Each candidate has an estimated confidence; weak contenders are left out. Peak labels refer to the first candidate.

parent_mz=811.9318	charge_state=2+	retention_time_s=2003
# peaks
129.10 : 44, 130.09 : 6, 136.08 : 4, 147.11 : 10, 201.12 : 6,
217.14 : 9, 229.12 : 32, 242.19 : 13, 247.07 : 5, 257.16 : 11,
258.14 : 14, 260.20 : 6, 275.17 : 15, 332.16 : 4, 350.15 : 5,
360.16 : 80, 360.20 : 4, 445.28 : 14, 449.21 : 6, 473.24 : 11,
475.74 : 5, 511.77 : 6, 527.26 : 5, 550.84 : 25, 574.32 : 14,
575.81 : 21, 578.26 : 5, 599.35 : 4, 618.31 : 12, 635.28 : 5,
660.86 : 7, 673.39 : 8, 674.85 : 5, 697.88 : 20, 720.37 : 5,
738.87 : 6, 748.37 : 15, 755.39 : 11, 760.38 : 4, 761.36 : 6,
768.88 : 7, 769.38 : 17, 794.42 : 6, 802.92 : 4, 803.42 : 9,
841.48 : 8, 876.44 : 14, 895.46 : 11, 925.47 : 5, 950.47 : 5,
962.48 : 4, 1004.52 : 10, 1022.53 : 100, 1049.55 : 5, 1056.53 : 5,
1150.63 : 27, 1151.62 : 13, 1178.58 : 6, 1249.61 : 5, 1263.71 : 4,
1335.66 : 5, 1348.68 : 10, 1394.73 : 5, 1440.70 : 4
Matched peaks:
mz,ion
147.11,y1 +K
275.17,y2 +Q
445.28,y4 +GI
574.32,y5 +E
673.39,y6 +V
925.47,y8 +DH
1022.53,y9 +P
511.77,y9 2+
1150.63,y10 +K
575.81,y10 2+
1263.71,y11 +I
1394.73,y12 +M
697.88,y12 2+
755.39,y13 2+ +D
229.12,b2 +ID
360.16,b3 +M
473.24,b4 +I
950.47,b8
475.74,b8 2+
1049.55,b9 +V
1178.58,b10 +E
618.31,b11 2+ +G
1348.68,b12 +I
674.85,b12 2+
738.87,b13 2+ +Q
129.10,y1-H2O
130.09,y1-NH3
257.16,y2-H2O
258.14,y2-NH3
1004.52,y9-H2O
201.12,a2
332.16,a3
802.92,prec-H2O 2+
803.42,prec-NH3 2+
242.19,int. IK
247.07,int. DM
350.15,int. PDH
449.21,int. PDHV
578.26,int. PDHVE
635.28,int. PDHVEG
Candidate: IDMIKPDHVEGIQK
Estimated confidence: 99%
Calculated monoisotopic mass: 1621.8498 Da | Matched intensity: 75% | Bond coverage: 12 of 13 | Source protein: Kinectin (Ktn1, Q61595) | Organism: Mus musculus | Neutral mass: 1621.849 Da | Peptide ends: one end was not made by the enzyme

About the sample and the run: The sample comes from Mus musculus. Streptavidin bead pull-down of biotinylated proteins from TurboID-MFN2 expressing cells; LC-MS/MS on Q Exactive. Experimental condition: strain: B16F10; material: cells; genotype: stable expression of TurboID-MFN2; extract: streptavidin pull-down of biotinylated proteins. Proteolysis was carried out with trypsin. Spectra were recorded on Q Exactive using HCD fragmentation.